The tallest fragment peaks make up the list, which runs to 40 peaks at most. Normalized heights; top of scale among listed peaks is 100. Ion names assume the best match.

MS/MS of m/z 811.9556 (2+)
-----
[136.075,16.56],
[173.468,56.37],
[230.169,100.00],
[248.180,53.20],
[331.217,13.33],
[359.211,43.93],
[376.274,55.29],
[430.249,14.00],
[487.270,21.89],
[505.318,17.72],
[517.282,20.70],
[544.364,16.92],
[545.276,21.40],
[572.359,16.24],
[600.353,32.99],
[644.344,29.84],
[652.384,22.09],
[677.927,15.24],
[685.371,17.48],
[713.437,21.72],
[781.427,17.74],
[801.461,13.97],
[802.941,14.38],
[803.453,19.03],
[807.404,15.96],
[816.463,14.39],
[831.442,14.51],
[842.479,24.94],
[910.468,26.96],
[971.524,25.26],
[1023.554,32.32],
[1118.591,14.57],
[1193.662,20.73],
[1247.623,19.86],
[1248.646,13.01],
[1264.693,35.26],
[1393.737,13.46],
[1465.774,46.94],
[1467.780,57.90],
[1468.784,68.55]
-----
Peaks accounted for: y1 +K[+229.1629] 376.274, y2 +E 505.318, y3 +F 652.384, y4 +E 781.427, y5 +E 910.468, y6 +L 1023.554, y8 +GL 1193.662, y9 +A 1264.693, b1 +[+229.1629]-E 359.211, b2 +A 430.249, b3 +G 487.270, b4 +L 600.353, b5 +L 713.437, b6 +E 842.479, b7 +E 971.524, b8 +F 1118.591, b9 +E 1247.623, a1 331.217, a4 572.359, precursor-H2O++ 802.941, intact tag 230.169
Top hit: [+229.1629]-EAGLLEEFEK[+229.1629] [confident, 99%]
Calculated mass: 1621.8969 Da | Mass error: -0.1 ppm | Explained intensity: 53% | Bond coverage: 9 of 9 | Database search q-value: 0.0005 | Source protein: Putative resistance protein (CTHT_0025910, G0S691) | Position in protein: 1548-1557 | Taxon: Chaetomium thermophilum | Observed mass: 1621.897 Da | Order not shown by the fragments: none

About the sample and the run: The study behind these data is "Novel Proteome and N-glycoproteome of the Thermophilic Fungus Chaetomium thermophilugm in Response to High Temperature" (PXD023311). Taxon: Thermochaetoides thermophila. Conditions of this sample: strain: CGMCC 3.17990; material: mycelium; medium: CCM medium; time: 3 days growth; temperature: 30, 50 and 55 °C mixed in one TMT set; fraction: 5. Digestion enzyme: trypsin. Spectra were acquired by HCD fragmentation; the instrument was Q Exactive Plus.